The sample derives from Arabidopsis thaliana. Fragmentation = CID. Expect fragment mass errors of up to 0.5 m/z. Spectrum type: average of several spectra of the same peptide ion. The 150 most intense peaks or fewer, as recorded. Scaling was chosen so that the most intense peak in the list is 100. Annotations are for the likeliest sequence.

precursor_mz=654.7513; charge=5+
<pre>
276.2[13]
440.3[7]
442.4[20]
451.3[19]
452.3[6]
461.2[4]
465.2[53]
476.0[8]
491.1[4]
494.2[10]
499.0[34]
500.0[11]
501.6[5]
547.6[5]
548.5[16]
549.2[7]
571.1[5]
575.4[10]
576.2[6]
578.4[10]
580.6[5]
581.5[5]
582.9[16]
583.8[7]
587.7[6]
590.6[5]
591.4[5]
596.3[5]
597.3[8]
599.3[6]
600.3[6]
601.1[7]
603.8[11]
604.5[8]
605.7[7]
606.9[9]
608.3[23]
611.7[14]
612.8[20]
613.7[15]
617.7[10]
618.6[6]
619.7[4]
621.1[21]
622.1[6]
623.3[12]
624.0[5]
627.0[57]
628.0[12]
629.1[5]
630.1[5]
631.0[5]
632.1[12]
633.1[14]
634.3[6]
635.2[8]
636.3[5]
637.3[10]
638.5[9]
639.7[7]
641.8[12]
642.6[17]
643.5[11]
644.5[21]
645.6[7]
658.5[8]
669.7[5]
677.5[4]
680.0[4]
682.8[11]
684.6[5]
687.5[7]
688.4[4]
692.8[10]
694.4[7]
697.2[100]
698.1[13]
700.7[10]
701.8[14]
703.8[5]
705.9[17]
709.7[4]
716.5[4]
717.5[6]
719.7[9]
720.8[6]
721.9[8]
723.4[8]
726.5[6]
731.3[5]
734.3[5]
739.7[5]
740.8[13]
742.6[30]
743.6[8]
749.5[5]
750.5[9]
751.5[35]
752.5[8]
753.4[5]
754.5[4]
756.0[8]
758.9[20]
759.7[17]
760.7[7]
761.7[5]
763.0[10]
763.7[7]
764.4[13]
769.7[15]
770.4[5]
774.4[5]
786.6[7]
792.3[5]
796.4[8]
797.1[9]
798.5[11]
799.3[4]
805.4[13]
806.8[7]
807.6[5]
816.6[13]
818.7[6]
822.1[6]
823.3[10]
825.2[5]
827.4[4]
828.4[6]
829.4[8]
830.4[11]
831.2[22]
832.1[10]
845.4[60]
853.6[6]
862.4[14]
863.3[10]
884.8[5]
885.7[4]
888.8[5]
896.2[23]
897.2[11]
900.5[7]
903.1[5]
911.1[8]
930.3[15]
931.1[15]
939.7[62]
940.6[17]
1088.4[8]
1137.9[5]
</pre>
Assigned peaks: 451.3 (y1 +K[+304.2054]) | 499.0 (y3++ +IK[+304.2054]) | 697.2 (y7++) | 465.2 (b1 +[+304.2054]-C[+57.0215]) | 701.8 (b10++) | 751.5 (b11++ +V) | 896.2 (b13++ +C[+57.0215]E) | 939.7 (b14++ +S) | 742.6 (b11-H2O++) | 452.3 (y1 M+1)
Top hit: [+304.2054]-C[+57.0215]DELVEHGASVC[+57.0215]ESPAEVIK[+304.2054]K[+304.2054] - 99%
PTMs: an iTRAQ 8-plex tag on the N-terminus, carbamidomethylation on C1, carbamidomethylation on C12, an iTRAQ 8-plex tag on K20 and an iTRAQ 8-plex tag on K21
Chemical formula: C119[13C]21H233N36[15N]3O45S2
Monoisotopic mass: 3268.7200 Da